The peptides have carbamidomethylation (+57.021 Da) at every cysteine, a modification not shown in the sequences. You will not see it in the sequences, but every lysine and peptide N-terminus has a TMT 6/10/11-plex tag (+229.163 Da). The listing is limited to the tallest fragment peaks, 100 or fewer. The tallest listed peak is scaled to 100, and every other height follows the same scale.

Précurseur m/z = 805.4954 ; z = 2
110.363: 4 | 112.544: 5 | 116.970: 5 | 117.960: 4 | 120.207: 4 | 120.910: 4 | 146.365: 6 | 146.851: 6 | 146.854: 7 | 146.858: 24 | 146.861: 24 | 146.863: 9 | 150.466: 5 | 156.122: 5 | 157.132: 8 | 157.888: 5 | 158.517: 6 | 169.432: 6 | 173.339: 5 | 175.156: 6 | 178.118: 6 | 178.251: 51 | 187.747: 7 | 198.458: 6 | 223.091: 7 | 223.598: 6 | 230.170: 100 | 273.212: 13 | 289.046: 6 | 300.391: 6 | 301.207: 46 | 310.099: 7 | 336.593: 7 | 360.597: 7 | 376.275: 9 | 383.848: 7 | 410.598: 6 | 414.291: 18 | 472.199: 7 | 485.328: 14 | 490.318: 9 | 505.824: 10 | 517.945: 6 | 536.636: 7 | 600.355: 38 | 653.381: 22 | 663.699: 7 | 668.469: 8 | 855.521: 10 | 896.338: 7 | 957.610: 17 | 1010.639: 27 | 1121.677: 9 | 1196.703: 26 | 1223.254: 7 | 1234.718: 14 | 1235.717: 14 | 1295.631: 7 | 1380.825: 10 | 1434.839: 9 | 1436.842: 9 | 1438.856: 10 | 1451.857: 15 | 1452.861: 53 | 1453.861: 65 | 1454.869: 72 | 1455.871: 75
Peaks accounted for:
ion	m/z
y1 +K	376.28
y2 +N	490.32
y3 +Y	653.38
y4 +K	1010.64
y4^2	505.82
y6 +AD	1196.70
b1 +A	301.21
b2 +I	414.29
b3 +A	485.33
b4 +D	600.36
b5 +K	957.61
b7 +YN	1234.72
a1	273.21
tag ion	230.17
b7 M+1	1235.72
Sequences that fit:
1. AIADKYNK (99%)
Elemental formula: C65[13C]12H127N14[15N]3O19; Calculated mass: 1608.9808 Da; Precursor error: -2.8 ppm; Share of listed intensity explained: 36%; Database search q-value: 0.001; Protein match: Aldo-keto reductase family 1 member B1 (AKR1B1, P16116); Protein positions: 235-242; Species: Bos taurus

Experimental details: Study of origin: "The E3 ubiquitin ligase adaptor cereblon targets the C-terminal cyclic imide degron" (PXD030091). The study's record names Homo sapiens and Bos taurus. Recorded for this sample: material: eye lens; extract: tryptic peptides, high-pH reversed-phase fraction; fraction: 4. The digest was prepared with trypsin. MS instrument: Orbitrap Fusion Lumos | fragmentation: HCD.